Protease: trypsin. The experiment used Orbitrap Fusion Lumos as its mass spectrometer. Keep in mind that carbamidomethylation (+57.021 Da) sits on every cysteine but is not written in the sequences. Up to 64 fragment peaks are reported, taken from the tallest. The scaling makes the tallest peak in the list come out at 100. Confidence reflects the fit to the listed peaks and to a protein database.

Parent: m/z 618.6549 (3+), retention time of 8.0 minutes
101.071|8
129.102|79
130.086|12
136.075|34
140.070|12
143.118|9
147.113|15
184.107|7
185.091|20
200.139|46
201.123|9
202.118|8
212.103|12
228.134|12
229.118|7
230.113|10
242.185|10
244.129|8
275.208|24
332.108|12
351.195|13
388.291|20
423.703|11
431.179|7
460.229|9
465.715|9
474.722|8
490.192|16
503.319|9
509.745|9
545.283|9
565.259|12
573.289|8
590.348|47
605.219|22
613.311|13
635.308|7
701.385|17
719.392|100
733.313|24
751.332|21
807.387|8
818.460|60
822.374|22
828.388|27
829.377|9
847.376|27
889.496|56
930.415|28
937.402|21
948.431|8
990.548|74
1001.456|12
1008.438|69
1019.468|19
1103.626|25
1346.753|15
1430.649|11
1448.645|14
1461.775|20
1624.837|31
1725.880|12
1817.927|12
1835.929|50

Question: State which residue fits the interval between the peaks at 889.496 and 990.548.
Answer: gap=101.052; residue=threonine (T); residue mass=101.048

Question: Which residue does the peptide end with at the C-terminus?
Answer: Lysine, symbol K.

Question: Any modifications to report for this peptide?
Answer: Nope.

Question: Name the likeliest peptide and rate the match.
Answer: QTYDDKLTAVESDLKK
Assignment confidence: 0.99

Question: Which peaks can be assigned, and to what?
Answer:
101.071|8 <a_1+>
129.102|79 <y_1-H2O+>
130.086|12 <y_1-NH3+>
136.075|34 <Imm-Y>
140.070|12 <unassigned>
143.118|9 <unassigned>
147.113|15 <y_1+>
184.107|7 <unassigned>
185.091|20 <unassigned>
200.139|46 <unassigned>
201.123|9 <internal VE-CO>
202.118|8 <a_2+>
212.103|12 <b_2-H2O+>
228.134|12 <unassigned>
229.118|7 <internal VE>
230.113|10 <b_2+>
242.185|10 <internal KL>
244.129|8 <internal DK>
275.208|24 <y_2+>
332.108|12 <internal ESD>
351.195|13 <y_6-H2O++>
388.291|20 <y_3+>
423.703|11 <b_7-H2O++>
431.179|7 <internal VESD>
460.229|9 <unassigned>
465.715|9 <unassigned>
474.722|8 <b_8-NH3++>
490.192|16 <b_4-H2O+>
503.319|9 <y_4+>
509.745|9 <b_9-H2O++>
545.283|9 <unassigned>
565.259|12 <unassigned>
573.289|8 <unassigned>
590.348|47 <y_5+>
605.219|22 <b_5-H2O+>
613.311|13 <unassigned>
635.308|7 <unassigned>
701.385|17 <y_6-H2O+>
719.392|100 <y_6+>
733.313|24 <b_6-H2O+>
751.332|21 <b_6+>
807.387|8 <unassigned>
818.460|60 <y_7+>
822.374|22 <unassigned>
828.388|27 <unassigned>
829.377|9 <unassigned>
847.376|27 <b_7-NH3+>
889.496|56 <y_8+>
930.415|28 <unassigned>
937.402|21 <unassigned>
948.431|8 <b_8-NH3+>
990.548|74 <y_9+>
1001.456|12 <unassigned>
1008.438|69 <unassigned>
1019.468|19 <b_9-NH3+>
1103.626|25 <y_10+>
1346.753|15 <y_12+>
1430.649|11 <unassigned>
1448.645|14 <b_13-H2O+>
1461.775|20 <y_13+>
1624.837|31 <y_14+>
1725.880|12 <y_15+>
1817.927|12 <unassigned>
1835.929|50 <unassigned>

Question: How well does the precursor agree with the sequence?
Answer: With a calculated m/z of 618.6546, the error comes to +0.6 ppm.

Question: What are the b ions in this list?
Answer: b2 and b6.

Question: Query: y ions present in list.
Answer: y1, y2, y3, y4, y5, y6, y7, y8, y9, y10, y12, y13, y14 and y15.

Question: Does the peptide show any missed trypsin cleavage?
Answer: Number missed: 2, directly after K6 and K15.